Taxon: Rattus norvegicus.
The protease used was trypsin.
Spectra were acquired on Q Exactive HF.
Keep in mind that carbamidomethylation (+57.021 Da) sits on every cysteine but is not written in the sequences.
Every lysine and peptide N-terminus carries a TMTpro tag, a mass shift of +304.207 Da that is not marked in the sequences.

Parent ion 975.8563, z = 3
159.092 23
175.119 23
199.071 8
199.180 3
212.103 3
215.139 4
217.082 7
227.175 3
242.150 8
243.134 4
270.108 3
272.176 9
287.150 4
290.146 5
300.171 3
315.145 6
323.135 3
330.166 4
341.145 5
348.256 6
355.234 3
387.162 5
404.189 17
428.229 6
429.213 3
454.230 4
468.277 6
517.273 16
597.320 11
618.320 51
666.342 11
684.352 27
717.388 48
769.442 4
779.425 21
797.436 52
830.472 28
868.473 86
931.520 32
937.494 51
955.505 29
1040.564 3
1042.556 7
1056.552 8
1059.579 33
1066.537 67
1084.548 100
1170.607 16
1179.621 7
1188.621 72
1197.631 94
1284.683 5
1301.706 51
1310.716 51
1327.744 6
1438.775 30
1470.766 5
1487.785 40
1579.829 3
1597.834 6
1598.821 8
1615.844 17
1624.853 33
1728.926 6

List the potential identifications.
YESLASELLQWIEQTIVTLNDR [0.99]

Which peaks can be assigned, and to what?
1084.55 → b7
1197.63 → b8
868.47 → b5
1188.62 → y10
1066.54 → b7-H2O
797.44 → b4
1310.72 → b9
618.32 → y5
937.49 → b6-H2O
1301.71 → y11
717.39 → y6
1487.79 → y12
1624.85 → b11
1059.58 → y9
931.52 → y8
1438.78 → b10
955.51 → b6
830.47 → y7
684.35 → b3
159.09 → immonium W
175.12 → y1
779.43 → b4-H2O
1615.84 → y13
404.19 → y3
517.27 → y4
1170.61 → y10-H2O
597.32 → b2
666.34 → b3-H2O
272.18 → int WI-CO
1598.82 → y13-NH3
1056.55 → y18-NH3²⁺
242.15 → int LQ
199.07 → int ES-H2O
217.08 → int ES
1042.56 → y9-NH3
1179.62 → b8-H2O
468.28 → b1
1597.83 → y13-H2O
428.23 → int LQW
1728.93 → y14
315.15 → int QW
387.16 → y3-NH3
1470.77 → y12-NH3
1284.68 → y11-NH3
290.15 → y2
287.15 → int QW-CO
769.44 → a4
330.17 → int ESL
215.14 → int TI
243.13 → int EL
300.17 → int WI
199.18 → int LL-CO
227.18 → int LL
355.23 → int LLQ
429.21 → int WIE

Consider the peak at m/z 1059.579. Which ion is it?
The identity of the m/z 1059.579 peak is y9: the last 9 residues (QTIVTLNDR), charge 1+.

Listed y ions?
y1, y2, y3, y4, y5, y6, y7, y8, y9, y10, y11, y12, y13 and y14.

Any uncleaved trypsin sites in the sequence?
None present.